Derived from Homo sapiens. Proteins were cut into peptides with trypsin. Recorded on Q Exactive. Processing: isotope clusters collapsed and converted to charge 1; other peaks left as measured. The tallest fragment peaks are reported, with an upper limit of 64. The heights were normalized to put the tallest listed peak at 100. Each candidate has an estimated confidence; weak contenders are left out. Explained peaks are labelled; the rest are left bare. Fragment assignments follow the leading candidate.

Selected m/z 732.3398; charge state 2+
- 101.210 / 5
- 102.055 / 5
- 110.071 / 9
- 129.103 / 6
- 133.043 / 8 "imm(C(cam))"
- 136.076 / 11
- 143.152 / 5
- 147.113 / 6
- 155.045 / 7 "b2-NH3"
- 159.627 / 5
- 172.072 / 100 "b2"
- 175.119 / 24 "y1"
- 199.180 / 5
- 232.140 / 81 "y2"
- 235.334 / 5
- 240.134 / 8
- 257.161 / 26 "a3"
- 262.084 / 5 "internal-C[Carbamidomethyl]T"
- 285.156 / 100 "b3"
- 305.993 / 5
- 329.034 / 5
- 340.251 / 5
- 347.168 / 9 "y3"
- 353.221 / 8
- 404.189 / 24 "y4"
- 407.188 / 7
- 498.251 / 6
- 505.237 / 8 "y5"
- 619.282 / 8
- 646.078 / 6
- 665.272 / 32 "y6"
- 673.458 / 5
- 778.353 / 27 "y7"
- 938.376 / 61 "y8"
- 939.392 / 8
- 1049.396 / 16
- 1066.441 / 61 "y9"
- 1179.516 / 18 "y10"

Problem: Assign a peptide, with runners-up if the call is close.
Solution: GNLLQC[Carbamidomethyl]IC[Carbamidomethyl]TGN[Deamidated]GR [0.99]

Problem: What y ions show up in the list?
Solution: y1, y2, y3, y4, y5, y6, y7, y8, y9 and y10.

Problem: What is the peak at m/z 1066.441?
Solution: The peak at m/z 1066.441 is the ion y9, which here means the last 9 residues (QCICTGNGR), charge 1+.

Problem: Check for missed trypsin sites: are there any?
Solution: Missed cleavages: none.